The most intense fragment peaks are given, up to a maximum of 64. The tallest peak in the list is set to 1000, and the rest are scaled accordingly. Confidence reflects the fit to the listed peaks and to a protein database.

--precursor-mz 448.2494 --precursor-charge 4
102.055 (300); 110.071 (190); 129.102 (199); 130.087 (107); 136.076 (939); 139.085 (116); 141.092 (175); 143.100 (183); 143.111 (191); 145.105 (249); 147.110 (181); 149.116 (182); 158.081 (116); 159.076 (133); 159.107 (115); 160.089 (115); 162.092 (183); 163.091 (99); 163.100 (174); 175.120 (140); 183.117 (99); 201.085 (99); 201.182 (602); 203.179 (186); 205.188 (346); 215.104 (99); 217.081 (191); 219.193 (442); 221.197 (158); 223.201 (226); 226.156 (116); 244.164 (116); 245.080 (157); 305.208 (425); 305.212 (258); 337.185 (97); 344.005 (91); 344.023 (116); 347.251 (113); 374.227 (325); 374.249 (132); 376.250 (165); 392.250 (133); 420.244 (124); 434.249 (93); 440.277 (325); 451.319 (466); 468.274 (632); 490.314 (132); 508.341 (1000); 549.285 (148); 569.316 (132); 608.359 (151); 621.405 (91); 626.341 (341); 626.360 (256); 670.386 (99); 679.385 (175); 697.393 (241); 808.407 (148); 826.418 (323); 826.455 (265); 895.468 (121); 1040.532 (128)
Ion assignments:
imm E	102.055
imm Y	136.076
whole tag	305.212
a(1)+	440.277
y(1)+	451.319
b(1)+	468.274
y(2)+	508.341
b(2)+	569.316
b(3)+	626.341
b(4)-H2O+	679.385
b(4)+	697.393
b(5)-H2O+	808.407
b(5)+	826.418
b(7)+	1040.532
Top candidate: [iTRAQ8plex]-YTGAEVDELGK[iTRAQ8plex] [0.99]
Chemical formula: C65[13C]14H128N18[15N]2O26
Calculated mass: 1788.9719 Da
Precursor mass error: -1.9 ppm
Explained intensity: 38%
Bonds covered: 8 of 10
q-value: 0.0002
Species: Felis catus
Order not fixed by the main ion series: V6-D7, E8-L9

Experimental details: Organism of origin: Felis catus. Conditions of this sample: time: 7 days post-infection. The proteins had been digested by trypsin. The mass spectrometer used for acquisition was TripleTOF 5600.